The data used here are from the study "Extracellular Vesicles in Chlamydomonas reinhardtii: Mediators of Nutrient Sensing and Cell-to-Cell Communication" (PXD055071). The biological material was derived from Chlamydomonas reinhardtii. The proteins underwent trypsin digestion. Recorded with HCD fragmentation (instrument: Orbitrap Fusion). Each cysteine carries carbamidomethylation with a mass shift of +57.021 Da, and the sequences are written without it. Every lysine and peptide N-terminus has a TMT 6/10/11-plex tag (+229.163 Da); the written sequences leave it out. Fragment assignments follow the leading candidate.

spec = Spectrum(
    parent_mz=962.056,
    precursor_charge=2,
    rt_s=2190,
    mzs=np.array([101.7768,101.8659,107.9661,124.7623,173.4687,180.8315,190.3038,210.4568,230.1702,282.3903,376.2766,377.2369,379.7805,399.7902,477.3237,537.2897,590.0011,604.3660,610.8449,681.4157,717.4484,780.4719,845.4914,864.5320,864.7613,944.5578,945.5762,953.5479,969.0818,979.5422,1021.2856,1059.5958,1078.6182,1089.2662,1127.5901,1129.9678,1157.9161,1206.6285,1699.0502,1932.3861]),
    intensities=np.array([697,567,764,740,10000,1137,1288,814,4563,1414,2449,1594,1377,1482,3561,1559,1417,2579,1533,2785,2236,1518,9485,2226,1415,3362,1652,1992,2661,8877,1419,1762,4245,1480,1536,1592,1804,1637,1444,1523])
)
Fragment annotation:
ion	m/z
y1	376.2766
y2	477.3237
y6	845.4914
y7	944.5578
y8	1059.5958
b1	377.2369
b3	604.3660
b4	717.4484
b5	864.5320
b6	979.5422
b7	1078.6182
p-17^2+	953.5479
whole tag	230.1702
Proposed peptide: FINLFDVPVGDTK
Assignment confidence: 0.99
Mods: only the fixed ones
Monoisotopic mass: 1922.0919 Da
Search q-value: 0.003
Neutral mass: 1922.097 Da
Order not shown by the fragments: I2-N3, P8-D11